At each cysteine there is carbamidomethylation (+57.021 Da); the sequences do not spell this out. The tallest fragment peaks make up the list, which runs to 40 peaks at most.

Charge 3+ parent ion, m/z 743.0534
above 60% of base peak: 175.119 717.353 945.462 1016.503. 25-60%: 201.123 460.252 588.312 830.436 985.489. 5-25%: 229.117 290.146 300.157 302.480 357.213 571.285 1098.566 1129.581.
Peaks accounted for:
175.119,y1
290.146,y2
460.252,y4
588.312,y5
717.353,y6
830.436,y7
945.462,y8
1016.503,y9
1129.581,y10
201.123,b2
357.213,b4
985.489,b10
1098.566,b11
571.285,y5-NH3
229.117,internal-DL
300.157,internal-GIE
Peptide: LSVGIEDVGDLIADLEQGLDR
How sure: almost certain, 99%
Modified residues: none
Calculated monoisotopic mass: 2226.1380 Da
Error: +0.2 ppm
Explained intensity: 97%
Measured neutral mass: 2226.138 Da

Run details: The sample is from Microbacterium sp. The sample: strain: HG3. The peptides result from digestion with trypsin. Spectra were acquired on Q Exactive HF.